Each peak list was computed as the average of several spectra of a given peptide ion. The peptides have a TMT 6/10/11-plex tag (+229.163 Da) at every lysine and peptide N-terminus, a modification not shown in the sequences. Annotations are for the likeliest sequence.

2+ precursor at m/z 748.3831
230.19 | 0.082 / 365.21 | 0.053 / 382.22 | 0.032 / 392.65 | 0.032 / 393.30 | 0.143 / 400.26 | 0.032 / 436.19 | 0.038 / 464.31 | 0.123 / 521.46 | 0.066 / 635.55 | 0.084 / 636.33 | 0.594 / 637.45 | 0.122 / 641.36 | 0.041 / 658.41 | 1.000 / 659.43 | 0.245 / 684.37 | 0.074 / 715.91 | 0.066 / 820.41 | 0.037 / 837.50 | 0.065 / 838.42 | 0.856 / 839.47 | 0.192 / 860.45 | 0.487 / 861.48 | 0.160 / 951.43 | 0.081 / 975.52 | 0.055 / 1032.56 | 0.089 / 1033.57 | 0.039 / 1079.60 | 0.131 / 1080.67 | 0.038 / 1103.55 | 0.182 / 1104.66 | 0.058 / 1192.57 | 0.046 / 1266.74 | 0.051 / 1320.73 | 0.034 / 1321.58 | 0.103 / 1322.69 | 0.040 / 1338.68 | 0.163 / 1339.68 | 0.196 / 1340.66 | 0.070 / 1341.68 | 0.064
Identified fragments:
658.41,y5
838.42,b6
636.33,b4
860.45,y7
659.43,y5 13C
839.47,b6 13C
1103.55,y10
861.48,y7 13C
393.30,b1
1079.60,b8
464.31,b2
637.45,b4 13C
1321.58,b10
1032.56,y9
951.43,b7
521.46,b3
1104.66,y10 13C
975.52,y8
365.21,a1
1192.57,b9
641.36,y5-NH3
1322.69,b10 13C
1033.57,y9 13C
436.19,a2
1080.67,b8 13C
820.41,b6-H2O
400.26,y3-NH3
Rank 1: YAGDSDLQLER (high, 99%)
Modified residues: only the fixed ones; Molecular formula: C61[13C]4H103N16[15N]O23; Monoisotopic mass: 1494.7517 Da; Matched intensity: 83%; Bond coverage: 9 of 10; From protein: Tubulin beta-7 chain (TUBB7, Q41784); Species: Zea mays

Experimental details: The specimen is from Zea mays. Method used for fragmentation: CID. The fragment scans are low resolution (about ±0.5 m/z).